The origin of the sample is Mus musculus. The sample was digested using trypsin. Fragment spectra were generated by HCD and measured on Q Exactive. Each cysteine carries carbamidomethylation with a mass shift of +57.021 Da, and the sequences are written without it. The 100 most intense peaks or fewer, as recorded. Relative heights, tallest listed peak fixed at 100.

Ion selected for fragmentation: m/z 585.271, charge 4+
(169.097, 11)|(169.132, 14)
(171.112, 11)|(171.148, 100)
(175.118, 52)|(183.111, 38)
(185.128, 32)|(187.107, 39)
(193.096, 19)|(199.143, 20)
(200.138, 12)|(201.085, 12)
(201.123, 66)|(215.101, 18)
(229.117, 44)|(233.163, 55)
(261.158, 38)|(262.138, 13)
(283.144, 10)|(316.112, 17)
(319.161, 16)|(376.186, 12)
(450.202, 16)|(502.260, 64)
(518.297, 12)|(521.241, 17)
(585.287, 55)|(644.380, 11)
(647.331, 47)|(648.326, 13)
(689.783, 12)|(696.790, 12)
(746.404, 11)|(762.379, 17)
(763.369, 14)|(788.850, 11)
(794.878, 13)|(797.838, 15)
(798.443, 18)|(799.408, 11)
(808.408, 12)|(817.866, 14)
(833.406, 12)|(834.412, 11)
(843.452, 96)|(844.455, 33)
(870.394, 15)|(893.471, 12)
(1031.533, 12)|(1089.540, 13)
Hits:
1. LAAEDVTFIGPDTHAIQAMGDK plus a calcium ion in place of two protons (+37.947 Da), site not determined, possible, 40%
Interpreted peaks:
262.138 y_2 +DK
319.161 y_3 +G
450.202 y_4 +M
521.241 y_5 +A
762.379 y_7 +IQ
833.406 y_8 +A
689.783 y_13²⁺
870.394 y_16²⁺ +TFI
185.128 b_2 +LA
788.850 b_15²⁺
834.412 y_8 M+1